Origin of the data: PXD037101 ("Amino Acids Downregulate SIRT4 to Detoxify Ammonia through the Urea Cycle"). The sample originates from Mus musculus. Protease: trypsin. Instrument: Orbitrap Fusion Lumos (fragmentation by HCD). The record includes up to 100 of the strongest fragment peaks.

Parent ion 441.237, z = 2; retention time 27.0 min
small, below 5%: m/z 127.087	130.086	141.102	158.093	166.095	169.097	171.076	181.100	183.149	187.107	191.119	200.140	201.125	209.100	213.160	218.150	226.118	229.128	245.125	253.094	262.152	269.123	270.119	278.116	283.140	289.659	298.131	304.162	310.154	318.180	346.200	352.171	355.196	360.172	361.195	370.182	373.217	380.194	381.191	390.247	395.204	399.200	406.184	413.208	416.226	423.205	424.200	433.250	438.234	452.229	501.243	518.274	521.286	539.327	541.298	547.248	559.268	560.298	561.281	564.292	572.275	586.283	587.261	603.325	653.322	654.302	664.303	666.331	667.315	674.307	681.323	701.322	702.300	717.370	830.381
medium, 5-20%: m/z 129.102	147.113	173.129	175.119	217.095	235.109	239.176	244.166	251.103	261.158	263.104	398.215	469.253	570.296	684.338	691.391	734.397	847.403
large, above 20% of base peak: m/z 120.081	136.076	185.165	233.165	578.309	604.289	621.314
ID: FIGMK[Carbamyl]SR (prob. 85%)
Modifications: carbamylation on K5
Elemental formula: C38H64N12O10S
Intensity explained: 46%
Bonds covered: 6 of 6
From protein: Argininosuccinate synthase (Ass1, P16460)
Position in protein: 273-279
Protein's organism: Mus musculus
Neutral mass: 880.459 Da
Order not fixed by the main ion series: none
Ions assigned: F immonium = 120.081, y1-NH3 = 158.093, y1 = 175.119, a2 = 233.165, y2-NH3 = 245.125, b2 = 261.158, y2 = 262.152, b3 = 318.180, GMK[Carbamyl] internal = 360.172, y3-NH3 = 416.226, y3 = 433.250, y4 = 564.292, y5-NH3 = 604.289, y5 = 621.314, y6-NH3 = 717.370, y6 = 734.397